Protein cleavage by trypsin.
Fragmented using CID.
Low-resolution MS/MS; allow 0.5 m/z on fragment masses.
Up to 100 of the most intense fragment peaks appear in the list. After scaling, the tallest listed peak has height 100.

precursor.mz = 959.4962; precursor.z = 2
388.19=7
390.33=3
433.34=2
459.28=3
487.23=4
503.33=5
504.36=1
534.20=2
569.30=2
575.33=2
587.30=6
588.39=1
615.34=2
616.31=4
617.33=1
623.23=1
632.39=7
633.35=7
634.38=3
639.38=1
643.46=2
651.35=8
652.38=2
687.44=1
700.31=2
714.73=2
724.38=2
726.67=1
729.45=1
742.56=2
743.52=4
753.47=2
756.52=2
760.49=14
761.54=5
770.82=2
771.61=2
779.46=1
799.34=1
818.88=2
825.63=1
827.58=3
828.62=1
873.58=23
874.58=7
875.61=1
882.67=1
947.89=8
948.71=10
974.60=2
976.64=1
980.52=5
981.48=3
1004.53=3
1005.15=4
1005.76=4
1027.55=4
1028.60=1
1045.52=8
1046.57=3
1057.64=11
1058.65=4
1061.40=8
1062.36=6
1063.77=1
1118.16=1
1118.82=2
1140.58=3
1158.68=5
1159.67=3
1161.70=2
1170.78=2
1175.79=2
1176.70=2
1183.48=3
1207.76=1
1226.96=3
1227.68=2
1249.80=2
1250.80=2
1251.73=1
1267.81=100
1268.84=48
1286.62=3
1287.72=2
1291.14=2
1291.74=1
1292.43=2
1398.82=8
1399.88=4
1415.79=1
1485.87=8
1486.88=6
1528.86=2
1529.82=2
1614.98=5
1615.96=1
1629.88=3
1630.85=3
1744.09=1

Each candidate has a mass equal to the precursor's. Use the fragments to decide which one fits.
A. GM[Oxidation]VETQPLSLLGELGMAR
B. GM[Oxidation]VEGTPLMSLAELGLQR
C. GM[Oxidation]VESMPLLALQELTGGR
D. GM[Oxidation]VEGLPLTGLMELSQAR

C - GM[Oxidation]VESMPLLALQELTGGR.

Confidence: 95%
Ion assignments:
y_4	390.33
b_4	433.34
y_5	503.33
y_5 13C	504.36
y_6	632.39
b_6	651.35
b_6 13C	652.38
y_7	760.49
y_7 13C	761.54
y_8	873.58
y_8 13C	874.58
b_10-H2O	1027.55
b_10-H2O 13C	1028.60
b_10	1045.52
b_10 13C	1046.57
y_10	1057.64
y_10 13C	1058.65
b_11-H2O	1140.58
b_11	1158.68
b_11 13C	1159.67
y_11	1170.78
y_12-NH3	1250.80
y_12-NH3 13C	1251.73
y_12	1267.81
y_12 13C	1268.84
b_12	1286.62
b_12 13C	1287.72
y_13	1398.82
y_13 13C	1399.88
b_13	1415.79
y_14	1485.87
y_14 13C	1486.88
b_14	1528.86
b_14 13C	1529.82
y_15	1614.98
y_15 13C	1615.96
b_15	1629.88
b_15 13C	1630.85